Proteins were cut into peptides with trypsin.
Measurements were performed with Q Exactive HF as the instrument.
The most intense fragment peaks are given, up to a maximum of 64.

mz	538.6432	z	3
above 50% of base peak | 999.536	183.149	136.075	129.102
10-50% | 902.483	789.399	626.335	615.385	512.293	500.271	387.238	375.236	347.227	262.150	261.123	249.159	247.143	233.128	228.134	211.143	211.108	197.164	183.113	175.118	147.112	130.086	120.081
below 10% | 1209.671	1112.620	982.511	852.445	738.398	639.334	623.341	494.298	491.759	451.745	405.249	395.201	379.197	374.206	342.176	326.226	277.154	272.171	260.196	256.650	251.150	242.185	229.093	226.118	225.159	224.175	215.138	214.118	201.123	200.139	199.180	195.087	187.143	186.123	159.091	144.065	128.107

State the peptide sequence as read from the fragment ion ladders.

The uncharged mass of the precursor at m/z 538.6432 (3+) is 1612.908 Da.

y series, read from the C-terminus, beginning at water plus a proton (19.018):
y1 175.118: +156.100 = R
y2 262.150: +87.032 = S
y3 375.236: +113.086 = L/I
y4 512.293: +137.057 = H
y5 626.335: +114.042 = N
y6 789.399: +163.064 = Y
y7 902.483: +113.084 = L/I
y8 999.536: +97.053 = P
y9 1112.620: +113.084 = L/I
y10 1209.671: +97.051 = P
Final y -> MH+: 404.24 = an unresolved gap

Reading the b ions from the N-terminus, with a proton (1.007) as the start:
b2 242.185: +241.178 = a gap that may be K + L/I (this step gives no order)
b3 405.249: +163.064 = Y
b5 615.385: +210.136 = a gap that may be L/I + P (this step gives no order)

The steps fix (241.178 Da)YPLPLYNHLSR, where a mass stands for residues that they leave open. I and L are not distinguished.

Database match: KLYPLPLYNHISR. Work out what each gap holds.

KL weighs 241.179, for the gap of 241.178.
Whole peptide: calculated 1612.909 Da, measured 1612.908.

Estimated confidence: high, 99%
Explained peaks: int. PL-CO at 183.149; y8+ at 999.536; imm Y at 136.075; y8++ at 500.271; int. PL at 211.143; y6+ at 789.399; y5+ at 626.335; y1+ at 175.118; int. YP at 261.123; int. IS-H2O at 183.113; b5+ at 615.385; y4+ at 512.293; y7+ at 902.483; int. YP-CO at 233.128; y3+ at 375.236; b3-H2O+ at 387.238; y2+ at 262.150; int. LY-CO at 249.159; b3+ at 405.249; b2-H2O+ at 224.175; int. LYP at 374.206; b2+ at 242.185; y8-NH3+ at 982.511; y9+ at 1112.620; b2-NH3+ at 225.159; y8-NH3++ at 491.759; int. LY at 277.154; y4++ at 256.650; y6++ at 395.201; y7++ at 451.745; y10+ at 1209.671; int. IS at 201.123; int. HI at 251.150